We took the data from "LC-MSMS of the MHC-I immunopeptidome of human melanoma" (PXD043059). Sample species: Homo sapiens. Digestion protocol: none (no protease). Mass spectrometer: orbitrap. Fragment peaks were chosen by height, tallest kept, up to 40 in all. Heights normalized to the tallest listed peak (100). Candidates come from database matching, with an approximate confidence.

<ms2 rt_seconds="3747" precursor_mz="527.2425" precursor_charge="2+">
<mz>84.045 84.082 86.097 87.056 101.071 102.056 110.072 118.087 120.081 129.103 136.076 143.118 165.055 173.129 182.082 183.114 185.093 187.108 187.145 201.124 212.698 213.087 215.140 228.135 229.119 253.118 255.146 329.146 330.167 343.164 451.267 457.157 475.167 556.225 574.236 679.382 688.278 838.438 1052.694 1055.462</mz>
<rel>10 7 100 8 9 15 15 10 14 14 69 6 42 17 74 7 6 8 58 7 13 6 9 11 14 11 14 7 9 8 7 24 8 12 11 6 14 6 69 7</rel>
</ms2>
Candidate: ETEDVNLAY
Reliability: 0.99
Modifications: none; Chemical formula: C45H68N10O19; Theoretical neutral mass: 1052.4662 Da; Mass error: +4.0 ppm; Bond coverage: 5 of 8; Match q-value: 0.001; Neutral mass: 1052.470 Da
Fragment matches:
| m/z | ion |
|---|---|
| 84.05 | immonium E-H2O |
| 86.10 | immonium L/I |
| 87.06 | immonium N |
| 102.06 | a1 |
| 136.08 | immonium Y |
| 182.08 | y1 |
| 213.09 | b2-H2O |
| 228.14 | int. NL |
| 253.12 | y2 |
| 329.15 | int. DVN |
| 457.16 | b4-H2O |
| 475.17 | b4 |
| 556.23 | b5-H2O |
| 574.24 | b5 |
| 688.28 | b6 |